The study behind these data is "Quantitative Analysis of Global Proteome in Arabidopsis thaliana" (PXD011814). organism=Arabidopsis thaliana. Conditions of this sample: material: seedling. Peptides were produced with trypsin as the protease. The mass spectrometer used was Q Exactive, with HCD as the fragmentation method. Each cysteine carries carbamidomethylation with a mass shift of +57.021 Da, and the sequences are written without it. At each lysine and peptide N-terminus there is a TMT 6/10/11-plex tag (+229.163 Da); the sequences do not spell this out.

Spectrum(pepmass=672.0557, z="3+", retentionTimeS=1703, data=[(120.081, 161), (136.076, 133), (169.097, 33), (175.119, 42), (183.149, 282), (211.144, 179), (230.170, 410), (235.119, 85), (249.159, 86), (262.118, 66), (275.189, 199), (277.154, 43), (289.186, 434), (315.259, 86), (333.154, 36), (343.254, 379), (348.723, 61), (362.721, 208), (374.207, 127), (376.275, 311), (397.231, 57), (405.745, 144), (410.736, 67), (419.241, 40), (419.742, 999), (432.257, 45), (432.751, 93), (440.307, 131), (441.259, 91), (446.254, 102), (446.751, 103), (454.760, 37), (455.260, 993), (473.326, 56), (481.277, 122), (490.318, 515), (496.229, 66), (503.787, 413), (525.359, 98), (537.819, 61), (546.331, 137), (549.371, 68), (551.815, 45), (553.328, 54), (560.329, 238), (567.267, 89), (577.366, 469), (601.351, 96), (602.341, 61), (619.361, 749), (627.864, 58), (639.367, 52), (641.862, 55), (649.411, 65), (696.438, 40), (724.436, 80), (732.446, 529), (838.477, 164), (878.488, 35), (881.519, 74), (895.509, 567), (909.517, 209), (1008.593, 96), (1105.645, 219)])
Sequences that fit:
1. IPHFNAPIYLENK, probability 99%
PTMs: only the fixed ones; Theoretical neutral mass: 2013.1453 Da; Mass error: -0.0 ppm; Intensity explained: 87%; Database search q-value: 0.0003; Measured neutral mass: 2013.145 Da; Order taken from the database: none
Marked peaks:
120.081  imm. F
136.076  imm. Y
169.097  internal AP
183.149  internal PI-CO
211.144  internal PI
230.170  intact tag
235.119  internal PH
249.159  internal IY-CO
262.118  internal FN
277.154  internal IY
289.186  b3^2+
315.259  a1
333.154  internal FNA
343.254  b1
362.721  b4^2+
374.207  internal PIY
376.275  y1
410.736  b5-H2O^2+
419.742  b5^2+
440.307  b2
446.254  b6-H2O^2+
446.751  b6-NH3^2+
455.260  b6^2+
490.318  y2
496.229  internal PHFN
503.787  b7^2+
549.371  a3
551.815  b8-NH3^2+
553.328  y7^2+
560.329  b8^2+
567.267  internal PHFNA
577.366  b3
601.351  y3-H2O
619.361  y3
641.862  b9^2+
696.438  a4
724.436  b4
732.446  y4
838.477  b5
878.488  y5-NH3
881.519  a6
895.509  y5
909.517  b6
1008.593  y6
1105.645  y7